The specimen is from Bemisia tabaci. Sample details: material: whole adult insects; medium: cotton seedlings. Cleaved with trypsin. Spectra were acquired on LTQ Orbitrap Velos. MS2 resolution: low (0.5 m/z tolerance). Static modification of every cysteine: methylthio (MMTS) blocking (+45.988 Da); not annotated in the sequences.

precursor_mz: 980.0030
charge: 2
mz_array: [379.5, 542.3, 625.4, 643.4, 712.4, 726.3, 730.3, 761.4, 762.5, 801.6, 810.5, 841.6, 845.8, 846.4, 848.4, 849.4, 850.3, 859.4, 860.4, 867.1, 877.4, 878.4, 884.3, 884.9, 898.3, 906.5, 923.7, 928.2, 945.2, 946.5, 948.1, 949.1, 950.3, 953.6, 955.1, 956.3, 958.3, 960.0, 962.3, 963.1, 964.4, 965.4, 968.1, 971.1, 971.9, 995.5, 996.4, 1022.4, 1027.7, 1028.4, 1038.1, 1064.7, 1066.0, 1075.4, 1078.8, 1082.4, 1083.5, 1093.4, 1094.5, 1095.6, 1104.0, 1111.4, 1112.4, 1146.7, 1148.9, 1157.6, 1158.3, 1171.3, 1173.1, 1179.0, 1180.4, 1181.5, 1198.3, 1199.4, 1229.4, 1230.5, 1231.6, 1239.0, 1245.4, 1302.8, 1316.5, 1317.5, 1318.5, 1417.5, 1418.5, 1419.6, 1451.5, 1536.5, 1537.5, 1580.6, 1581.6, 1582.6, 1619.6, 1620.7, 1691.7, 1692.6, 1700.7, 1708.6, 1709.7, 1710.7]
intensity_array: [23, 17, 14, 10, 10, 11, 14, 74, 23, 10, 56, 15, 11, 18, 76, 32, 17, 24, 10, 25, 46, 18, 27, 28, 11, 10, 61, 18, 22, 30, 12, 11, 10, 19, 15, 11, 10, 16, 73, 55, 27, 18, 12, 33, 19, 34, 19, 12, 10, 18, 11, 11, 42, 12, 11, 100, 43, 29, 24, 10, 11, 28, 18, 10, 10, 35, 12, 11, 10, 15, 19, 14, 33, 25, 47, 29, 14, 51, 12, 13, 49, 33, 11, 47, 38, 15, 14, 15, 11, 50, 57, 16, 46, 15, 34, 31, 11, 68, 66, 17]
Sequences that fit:
#1 LHQYTSFSFSPIQYLK - 0.99
Modifications: none; Formula: C94H135N21O25; Monoisotopic mass: 1957.9938 Da; Precursor error: -1.2 ppm; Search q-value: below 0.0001
Labelled peaks:
* 1082.4 = y9
* 848.4 = y7
* 761.4 = y6
* 1708.6 = y14
* 1709.7 = y14 iso1
* 923.7 = y15^2+
* 1581.6 = y13 iso1
* 1580.6 = y13
* 1316.5 = y11
* 1417.5 = y12
* 1229.4 = y10
* 877.4 = b7
* 1083.5 = y9 iso1
* 1418.5 = y12 iso1
* 995.5 = y8
* 1317.5 = y11 iso1
* 971.1 = precursor-18^2+
* 1198.3 = b10
* 849.4 = y7 iso1
* 1230.5 = y10 iso1
* 1093.4 = b9-18
* 1111.4 = b9
* 964.4 = b8
* 1199.4 = b10 iso1
* 1094.5 = b9-18 iso1
* 859.4 = b7-18
* 762.5 = y6 iso1
* 996.4 = y8 iso1
* 1180.4 = b10-18
* 965.4 = b8 iso1
* 878.4 = b7 iso1
* 1112.4 = b9 iso1
* 1536.5 = b13
* 730.3 = b6
* 1181.5 = b10-18 iso1
* 1537.5 = b13 iso1
* 860.4 = b7-18 iso1